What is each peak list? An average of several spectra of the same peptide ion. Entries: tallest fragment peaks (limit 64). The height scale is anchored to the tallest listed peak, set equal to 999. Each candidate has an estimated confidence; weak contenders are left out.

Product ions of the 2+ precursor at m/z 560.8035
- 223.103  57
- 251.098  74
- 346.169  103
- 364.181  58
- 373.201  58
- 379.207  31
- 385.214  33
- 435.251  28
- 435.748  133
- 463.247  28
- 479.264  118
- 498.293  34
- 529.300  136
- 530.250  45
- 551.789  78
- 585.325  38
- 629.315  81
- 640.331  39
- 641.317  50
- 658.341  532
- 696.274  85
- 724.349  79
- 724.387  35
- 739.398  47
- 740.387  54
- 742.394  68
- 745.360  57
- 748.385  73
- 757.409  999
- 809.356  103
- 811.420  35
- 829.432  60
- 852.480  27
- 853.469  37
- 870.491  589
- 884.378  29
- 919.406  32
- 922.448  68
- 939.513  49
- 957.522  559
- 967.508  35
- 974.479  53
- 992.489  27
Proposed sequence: YSIVERPEK, 0.99
Chemical formula: C50H81N13O16
Monoisotopic mass: 1119.5924 Da
Explained intensity: 82%
Fragment assignments:
223.103: a2+
251.098: b2+
346.169: b3-H2O+
364.181: b3+
373.201: y3+
379.207: y6++
385.214: int VER
435.251: a4+
435.748: y7++
463.247: b4+
479.264: y8++
498.293: int IVER
529.300: y4+
551.789: precursor-H2O++
640.331: y5-H2O+
641.317: y5-NH3+
658.341: y5+
739.398: y6-H2O+
740.387: y6-NH3+
748.385: b6+
757.409: y6+
852.480: y7-H2O+
853.469: y7-NH3+
870.491: y7+
939.513: y8-H2O+
957.522: y8+
974.479: b8+

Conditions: organism=Zea mays. For these spectra the fragmentation method was CID.